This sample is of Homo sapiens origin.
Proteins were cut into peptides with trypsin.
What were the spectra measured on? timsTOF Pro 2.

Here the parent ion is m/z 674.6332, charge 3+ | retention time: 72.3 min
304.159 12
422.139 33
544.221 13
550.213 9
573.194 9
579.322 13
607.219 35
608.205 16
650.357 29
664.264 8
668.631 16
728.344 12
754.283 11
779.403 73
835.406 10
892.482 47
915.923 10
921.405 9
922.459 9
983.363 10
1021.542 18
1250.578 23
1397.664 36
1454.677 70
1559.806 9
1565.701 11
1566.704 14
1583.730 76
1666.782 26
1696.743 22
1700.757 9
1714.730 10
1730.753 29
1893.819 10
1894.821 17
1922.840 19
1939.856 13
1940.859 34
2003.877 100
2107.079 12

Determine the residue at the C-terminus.
Arginine (R)

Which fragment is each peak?
y2 304.159
b3-NH3 422.139
y4 579.322
b5-H2O 607.219
b5-NH3 608.205
y5 650.357
precursor-H2O^3 668.631
b6-H2O 754.283
y6 779.403
y7 892.482
b8-H2O 983.363
y10 1250.578
y11 1397.664
y12 1454.677
y13-H2O 1565.701
y13-NH3 1566.704
y13 1583.730
y14 1730.753
y15 1893.819
y15+i 1894.821

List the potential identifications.
QYM(ox)EGFNDELEAFKER
Probability: 99%

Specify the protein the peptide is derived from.
Hsp90 co-chaperone Cdc37 (CDC37, Q16543), residues 247 to 262.

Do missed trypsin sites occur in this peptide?
The peptide has 1, after K14.

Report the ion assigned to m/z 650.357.
At m/z 650.357: y5, corresponding to the last 5 residues (AFKER), charge 1+.